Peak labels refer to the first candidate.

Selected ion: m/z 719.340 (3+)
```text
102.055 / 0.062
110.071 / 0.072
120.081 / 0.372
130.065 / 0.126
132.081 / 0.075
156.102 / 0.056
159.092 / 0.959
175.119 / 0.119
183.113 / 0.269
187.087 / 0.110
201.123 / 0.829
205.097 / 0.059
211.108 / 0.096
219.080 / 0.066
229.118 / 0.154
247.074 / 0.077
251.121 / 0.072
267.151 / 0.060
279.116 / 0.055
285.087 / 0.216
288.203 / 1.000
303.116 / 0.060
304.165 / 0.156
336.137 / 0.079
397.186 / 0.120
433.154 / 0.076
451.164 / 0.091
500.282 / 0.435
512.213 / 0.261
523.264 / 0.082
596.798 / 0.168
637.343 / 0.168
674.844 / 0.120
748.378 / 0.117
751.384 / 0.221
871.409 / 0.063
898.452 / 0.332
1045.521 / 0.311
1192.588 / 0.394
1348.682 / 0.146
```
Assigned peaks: y1 +R 175.119, y2 +L 288.203, y4 +PD 500.282, y5 +H 637.343, y6 +N 751.384, y7 +F 898.452, y8 +F 1045.521, y8 2+ 523.264, y9 +F 1192.588, y9 2+ 596.798, y11 +GV 1348.682, y11 2+ 674.844, y12 2+ +F 748.378, y14 2+ +DM 871.409, b2 +EV 229.118, b2-H2O 211.108, b3-H2O 397.186, b4-H2O 512.213, a1 102.055, a2 201.123, internal-FG 205.097, internal-DM-CO 219.080, internal-DM 247.074, internal-MF-CO 251.121, internal-MF 279.116, internal-FGV 304.165, internal-MFG 336.137, internal-WDM 433.154, internal-DMFG 451.164, imm H 110.071, imm F 120.081, imm W 159.092
Candidate: EVWDMFGVFFFNHPDLR
Estimated probability: 0.99
Alternatives: n/a
Elemental formula: C104H138N24O25S
Calculated monoisotopic mass: 2154.9986 Da
Share of listed intensity explained: 88%
Bond coverage: 12 of 16
From protein: NADH dehydrogenase [ubiquinone] iron-sulfur protein 3, mitochondrial (Ndufs3, Q9DCT2)
Organism: Mus musculus
Observed mass: 2154.998 Da
Order not fixed by the main ion series: E1-V2, D4-M5, G7-V8, P14-D15

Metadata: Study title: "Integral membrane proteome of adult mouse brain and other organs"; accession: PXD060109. Organism: Mus musculus. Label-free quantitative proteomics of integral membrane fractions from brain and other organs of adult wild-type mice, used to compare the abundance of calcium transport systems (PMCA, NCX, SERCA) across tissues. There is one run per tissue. Sample conditions: genotype: wild type; material: forebrain; extract: integral membrane fraction (carbonate-extracted); time: adult. Cleaved with trypsin.